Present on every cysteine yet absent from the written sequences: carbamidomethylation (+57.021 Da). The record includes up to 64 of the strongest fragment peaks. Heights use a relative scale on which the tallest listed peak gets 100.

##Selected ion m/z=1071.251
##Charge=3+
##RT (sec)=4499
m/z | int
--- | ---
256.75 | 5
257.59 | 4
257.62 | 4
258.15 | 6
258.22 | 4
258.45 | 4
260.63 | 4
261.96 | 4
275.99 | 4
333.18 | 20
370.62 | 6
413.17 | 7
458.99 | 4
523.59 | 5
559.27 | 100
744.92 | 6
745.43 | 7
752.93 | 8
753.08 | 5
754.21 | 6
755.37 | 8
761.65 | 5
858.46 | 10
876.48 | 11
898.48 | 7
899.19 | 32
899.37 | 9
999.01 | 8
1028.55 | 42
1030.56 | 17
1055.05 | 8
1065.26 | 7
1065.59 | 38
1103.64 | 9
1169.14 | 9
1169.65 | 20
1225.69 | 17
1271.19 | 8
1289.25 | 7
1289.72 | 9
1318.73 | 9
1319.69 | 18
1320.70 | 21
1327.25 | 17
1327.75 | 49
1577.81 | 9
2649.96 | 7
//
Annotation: 333.18 y3 +GEK; 559.27 y5 +PE; 1028.55 y9; 1319.69 y11 +YK; 1055.05 y20++; 876.48 b7; 1103.64 b9 +KV; 744.92 b14++; 1327.25 b24++; 258.15 y2-H2O; 858.46 b7-H2O; 1169.14 b22-NH3++; 1318.73 b24-NH3++; 1065.26 parent-H2O+++; 1065.59 parent-NH3+++; 413.17 int(PEGE); 745.43 b14++ 13C; 1169.65 b22-NH3++ 13C; 1320.70 y11 13C; 1327.75 b24++ 13C
Top hit: ETEFKKIKVLGSGAFGTVYKGLWIPEGEK 90%
Calculated monoisotopic mass: 3210.7329 Da | Share of listed intensity explained: 66% | Bonds covered: 7 of 28 | Protein match: Epidermal growth factor receptor (EGFR, P00533) | Position in protein: 709-737 | Observed mass: 3210.731 Da

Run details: Sample species: Homo sapiens. Sample conditions: material: cells; genotype: EGFR T1041A; treatment: EGF; extract: EGFR immunoprecipitate; method: AP-MS, Q Exactive. Cleaved with trypsin. The technique used to fragment the peptides was HCD.